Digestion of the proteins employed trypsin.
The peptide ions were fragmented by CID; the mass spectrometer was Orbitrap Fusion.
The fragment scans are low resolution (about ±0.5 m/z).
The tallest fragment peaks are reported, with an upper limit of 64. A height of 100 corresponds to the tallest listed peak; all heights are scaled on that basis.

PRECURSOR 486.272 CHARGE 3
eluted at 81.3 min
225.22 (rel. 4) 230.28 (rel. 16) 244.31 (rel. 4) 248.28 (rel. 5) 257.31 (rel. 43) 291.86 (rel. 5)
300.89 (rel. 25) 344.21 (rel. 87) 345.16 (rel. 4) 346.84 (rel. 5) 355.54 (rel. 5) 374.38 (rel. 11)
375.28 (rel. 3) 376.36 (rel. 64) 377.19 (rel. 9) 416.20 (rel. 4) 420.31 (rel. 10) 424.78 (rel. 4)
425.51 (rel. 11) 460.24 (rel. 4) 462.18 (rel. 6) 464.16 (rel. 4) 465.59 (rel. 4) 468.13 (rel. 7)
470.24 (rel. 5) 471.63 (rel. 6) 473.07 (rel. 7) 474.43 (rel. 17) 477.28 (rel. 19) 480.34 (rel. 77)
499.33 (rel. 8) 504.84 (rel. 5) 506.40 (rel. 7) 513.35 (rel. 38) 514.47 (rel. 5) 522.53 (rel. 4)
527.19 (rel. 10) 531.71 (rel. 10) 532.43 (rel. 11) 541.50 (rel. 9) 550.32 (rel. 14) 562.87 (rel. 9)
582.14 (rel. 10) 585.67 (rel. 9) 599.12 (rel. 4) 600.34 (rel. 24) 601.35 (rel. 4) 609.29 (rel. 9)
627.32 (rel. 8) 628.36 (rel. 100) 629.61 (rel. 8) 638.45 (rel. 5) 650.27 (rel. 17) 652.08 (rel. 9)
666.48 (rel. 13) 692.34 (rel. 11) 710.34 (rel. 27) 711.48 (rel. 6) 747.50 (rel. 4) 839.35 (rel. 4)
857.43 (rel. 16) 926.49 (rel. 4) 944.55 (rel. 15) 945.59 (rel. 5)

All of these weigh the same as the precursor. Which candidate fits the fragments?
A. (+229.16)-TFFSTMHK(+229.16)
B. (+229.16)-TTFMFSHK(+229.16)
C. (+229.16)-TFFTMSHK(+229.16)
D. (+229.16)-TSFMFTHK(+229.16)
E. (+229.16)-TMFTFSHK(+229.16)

Selected: E, (+229.16)-TMFTFSHK(+229.16). b and y ion matches: 5 for A, 11 for B, 8 for C, 5 for D and 14 for E.

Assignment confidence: almost certain
What each peak is: 376.36 y1, 513.35 y2, 257.31 y2++, 600.34 y3, 300.89 y3++, 747.50 y4, 374.38 y4++, 424.78 y5++, 462.18 b2, 609.29 b3, 710.34 b4, 857.43 b5, 944.55 b6, 541.50 b7++, 692.34 b4-H2O, 420.31 b5-H2O++, 926.49 b6-H2O, 532.43 b7-H2O++, 480.34 prec-H2O+++, 377.19 y1 isotope, 514.47 y2 isotope, 601.35 y3 isotope, 711.48 b4 isotope, 945.59 b6 isotope